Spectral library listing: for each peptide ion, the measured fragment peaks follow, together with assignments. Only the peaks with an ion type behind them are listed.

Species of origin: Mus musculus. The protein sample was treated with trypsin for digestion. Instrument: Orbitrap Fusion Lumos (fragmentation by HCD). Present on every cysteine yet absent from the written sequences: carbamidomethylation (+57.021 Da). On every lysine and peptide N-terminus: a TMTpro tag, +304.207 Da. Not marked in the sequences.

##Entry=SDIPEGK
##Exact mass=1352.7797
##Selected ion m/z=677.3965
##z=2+
# mass/charge,Relative intensity,Annotation
507.2738,1000,b(2)
734.4380,853,y(4)
620.3582,420,b(3)
508.3416,247,y(2)
305.2144,162,intact tag
847.5227,158,y(5)
592.3625,134,a(3)
451.3207,122,y(1)
846.4537,104,b(5)
392.2462,78,b(1)
637.3815,55,y(3)
717.4088,37,b(4)
Match confidence: 99%